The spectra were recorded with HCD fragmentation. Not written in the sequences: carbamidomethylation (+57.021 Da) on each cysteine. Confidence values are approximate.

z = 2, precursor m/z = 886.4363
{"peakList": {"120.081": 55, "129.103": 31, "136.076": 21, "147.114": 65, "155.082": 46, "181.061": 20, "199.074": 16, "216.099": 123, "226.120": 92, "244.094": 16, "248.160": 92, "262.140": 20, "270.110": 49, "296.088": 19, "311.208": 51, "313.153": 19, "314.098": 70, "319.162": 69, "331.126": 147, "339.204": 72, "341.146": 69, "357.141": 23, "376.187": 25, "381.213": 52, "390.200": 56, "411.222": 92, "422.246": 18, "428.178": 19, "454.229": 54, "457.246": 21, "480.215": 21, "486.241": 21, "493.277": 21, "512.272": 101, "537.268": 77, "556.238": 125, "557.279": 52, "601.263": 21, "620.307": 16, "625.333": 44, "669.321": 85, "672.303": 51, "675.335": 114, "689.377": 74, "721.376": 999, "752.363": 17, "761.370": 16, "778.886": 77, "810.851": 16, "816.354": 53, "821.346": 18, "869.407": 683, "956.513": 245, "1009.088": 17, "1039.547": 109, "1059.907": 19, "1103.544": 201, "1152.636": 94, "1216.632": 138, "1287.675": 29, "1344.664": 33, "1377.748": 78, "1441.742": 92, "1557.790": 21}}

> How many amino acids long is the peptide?
Its length is 16 residues.

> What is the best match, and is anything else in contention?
{"SQDPGALM[Oxidation]APIYTYTK": "99%"}

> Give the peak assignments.
m/z 129.103: y1-H2O
m/z 136.076: Y immonium
m/z 147.114: y1
m/z 155.082: internal-PG
m/z 199.074: b2-NH3
m/z 216.099: b2
m/z 226.120: internal-PGA
m/z 244.094: internal-QD
m/z 248.160: y2
m/z 270.110: internal-DPG
m/z 314.098: b3-NH3
m/z 331.126: b3
m/z 339.204: internal-PGAL
m/z 341.146: internal-QDP
m/z 411.222: y3
m/z 428.178: b4
m/z 486.241: internal-PGALM[Oxidation]
m/z 512.272: y4
m/z 556.238: b6
m/z 557.279: internal-PGALM[Oxidation]A
m/z 669.321: b7
m/z 675.335: y5
m/z 689.377: y13-CH4SO++
m/z 721.376: y13++
m/z 752.363: b8-CH4SO
m/z 778.886: y14++
m/z 816.354: b8
m/z 956.513: y8
m/z 1039.547: y9-CH4SO
m/z 1103.544: y9
m/z 1152.636: y10-CH4SO
m/z 1216.632: y10
m/z 1287.675: y11
m/z 1377.748: y13-CH4SO
m/z 1441.742: y13